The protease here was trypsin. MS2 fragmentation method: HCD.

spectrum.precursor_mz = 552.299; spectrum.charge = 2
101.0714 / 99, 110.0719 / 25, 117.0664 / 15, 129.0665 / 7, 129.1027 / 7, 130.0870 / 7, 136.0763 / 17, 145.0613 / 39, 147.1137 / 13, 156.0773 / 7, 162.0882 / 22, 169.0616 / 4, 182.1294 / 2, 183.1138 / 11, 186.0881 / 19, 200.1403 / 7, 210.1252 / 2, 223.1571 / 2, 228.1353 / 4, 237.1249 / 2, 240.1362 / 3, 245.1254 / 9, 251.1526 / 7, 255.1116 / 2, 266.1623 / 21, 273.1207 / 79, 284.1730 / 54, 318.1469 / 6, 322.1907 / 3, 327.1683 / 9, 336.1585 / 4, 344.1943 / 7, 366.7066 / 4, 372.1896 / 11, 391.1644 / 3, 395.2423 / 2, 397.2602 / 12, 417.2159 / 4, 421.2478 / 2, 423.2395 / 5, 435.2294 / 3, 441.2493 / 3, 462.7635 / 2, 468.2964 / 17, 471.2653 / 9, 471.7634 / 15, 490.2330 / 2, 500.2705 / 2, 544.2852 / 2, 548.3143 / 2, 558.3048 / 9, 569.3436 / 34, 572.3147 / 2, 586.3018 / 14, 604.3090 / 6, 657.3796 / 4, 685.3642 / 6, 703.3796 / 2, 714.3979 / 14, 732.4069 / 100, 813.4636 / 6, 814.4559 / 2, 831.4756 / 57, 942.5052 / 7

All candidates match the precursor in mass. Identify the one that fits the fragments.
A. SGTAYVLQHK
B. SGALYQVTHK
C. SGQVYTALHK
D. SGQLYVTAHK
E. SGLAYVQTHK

Selected: C, SGQVYTALHK. A count of matched b and y ions gives 3 for A, 3 for B, 11 for C, 5 for D and 3 for E.

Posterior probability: 99%
Explained peaks: 147.1137 -> y1+, 284.1730 -> y2+, 397.2602 -> y3+, 468.2964 -> y4+, 569.3436 -> y5+, 732.4069 -> y6+, 366.7066 -> y6++, 831.4756 -> y7+, 145.0613 -> b2+, 273.1207 -> b3+, 372.1896 -> b4+, 129.1027 -> y1-H2O+, 130.0870 -> y1-NH3+, 266.1623 -> y2-H2O+, 714.3979 -> y6-H2O+, 813.4636 -> y7-H2O+, 814.4559 -> y7-NH3+, 942.5052 -> y8-NH3+, 471.2653 -> y8-H2O++, 500.2705 -> y9-NH3++, 255.1116 -> b3-H2O+, 117.0664 -> a2+, 245.1254 -> a3+, 344.1943 -> a4+, 186.0881 -> int. GQ, 200.1403 -> int. QV-CO, 223.1571 -> int. LH-CO, 228.1353 -> int. QV, 251.1526 -> int. LH, 318.1469 -> int. YTA-H2O, 322.1907 -> int. ALH, 336.1585 -> int. YTA, 423.2395 -> int. TALH, 435.2294 -> int. VYTA, 101.0714 -> imm Q, 110.0719 -> imm H, 136.0763 -> imm Y